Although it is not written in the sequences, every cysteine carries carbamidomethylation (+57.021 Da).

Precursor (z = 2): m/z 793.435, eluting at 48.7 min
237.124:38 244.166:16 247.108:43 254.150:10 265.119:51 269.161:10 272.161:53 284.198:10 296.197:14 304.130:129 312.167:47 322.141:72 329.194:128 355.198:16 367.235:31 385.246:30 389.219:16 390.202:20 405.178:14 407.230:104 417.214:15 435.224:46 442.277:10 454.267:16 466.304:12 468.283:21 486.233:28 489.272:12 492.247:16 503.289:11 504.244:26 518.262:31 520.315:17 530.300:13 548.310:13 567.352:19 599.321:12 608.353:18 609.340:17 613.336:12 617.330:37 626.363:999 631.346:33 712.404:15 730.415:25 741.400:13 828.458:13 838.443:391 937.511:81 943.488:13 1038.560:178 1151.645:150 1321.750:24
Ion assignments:
y3 +PGR 329.194
y4 +I 442.277
y6 +PS 626.363
y8 +PD 838.443
y9 +V 937.511
y10 +T 1038.560
y11 +L 1151.645
y13 +GI 1321.750
b2 +YT 265.119
b3 +G 322.141
b4 +I 435.224
b5 +L 548.310
y3-17 312.167
y6-18 608.353
y6-17 609.340
b2-18 247.108
b3-18 304.130
b4-18 417.214
b5-18 530.300
b6-18 631.346
b7-18 730.415
a2 237.124
a4 407.230
a5 520.315
int. TGI-18 254.150
int. TGI 272.161
int. GIL 284.198
int. SIPG 355.198
int. TGIL 385.246
Best hit: YTGILTVPDPSIPGR, 99%
Protein: Apolipoprotein D-like (LOC113510478, A0A6J1W9L8)
Position in protein: 92-106
Organism: Galleria mellonella

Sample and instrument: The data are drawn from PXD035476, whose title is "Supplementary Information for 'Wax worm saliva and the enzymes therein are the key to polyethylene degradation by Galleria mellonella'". Origin (species): Galleria mellonella. Experimental condition: material: saliva; time: larva; medium: beeswax. Digest: trypsin. MS/MS acquired on Q Exactive HF.